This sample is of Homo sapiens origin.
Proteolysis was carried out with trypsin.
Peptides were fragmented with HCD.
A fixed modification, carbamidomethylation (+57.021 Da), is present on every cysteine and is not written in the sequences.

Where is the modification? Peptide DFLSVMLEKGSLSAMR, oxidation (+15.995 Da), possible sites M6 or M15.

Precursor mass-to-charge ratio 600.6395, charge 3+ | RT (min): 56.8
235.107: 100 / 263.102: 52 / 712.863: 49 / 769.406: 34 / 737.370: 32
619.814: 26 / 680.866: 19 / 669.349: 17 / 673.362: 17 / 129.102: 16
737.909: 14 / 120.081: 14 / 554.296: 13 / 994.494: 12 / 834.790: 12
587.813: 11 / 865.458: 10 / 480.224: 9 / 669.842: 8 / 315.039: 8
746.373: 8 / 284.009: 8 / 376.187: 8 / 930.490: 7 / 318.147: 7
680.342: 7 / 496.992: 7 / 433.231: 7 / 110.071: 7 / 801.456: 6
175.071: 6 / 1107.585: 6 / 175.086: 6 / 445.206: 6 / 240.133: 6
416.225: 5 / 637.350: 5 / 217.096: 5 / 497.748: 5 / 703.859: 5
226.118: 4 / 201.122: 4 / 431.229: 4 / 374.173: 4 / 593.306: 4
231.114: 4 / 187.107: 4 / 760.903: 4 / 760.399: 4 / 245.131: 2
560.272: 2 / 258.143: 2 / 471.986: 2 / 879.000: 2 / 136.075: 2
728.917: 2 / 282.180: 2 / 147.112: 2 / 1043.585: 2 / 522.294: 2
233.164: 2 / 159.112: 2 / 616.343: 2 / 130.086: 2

The observation of y10^2 at 554.296, y7 at 737.370 and y9 at 994.494 is consistent with M15 and inconsistent with M6. Result: site M15, DFLSVMLEKGSLSAM[Oxidation]R.

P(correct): 0.99
Assignments: a2 = 235.107; b2 = 263.102; y13^2 = 712.863; y14^2 = 769.406; y7 = 737.370; y11^2 = 619.814; y13-64^2 = 680.866; y12^2 = 669.349; y7-64 = 673.362; immonium F = 120.081; y10^2 = 554.296; y9 = 994.494; y11-64^2 = 587.813; y8 = 865.458; y4 = 480.224; b3 = 376.187; int. SVM = 318.147; y6 = 680.342; y8^2 = 433.231; y8-64 = 801.456; y10 = 1107.585; b4-18 = 445.206; int. EK-18 = 240.133; y4-64 = 416.225; y12-64^2 = 637.350; y9^2 = 497.748; y13-18^2 = 703.859; int. LS = 201.122; int. LSVM = 431.229; int. MLE = 374.173; y5 = 593.306; int. VM = 231.114; int. SV = 187.107; y14-17^2 = 760.903; y14-18^2 = 760.399; int. ML = 245.131; int. EK = 258.143; y10-64 = 1043.585; y10-64^2 = 522.294; int. SV-28 = 159.112; y6-64 = 616.343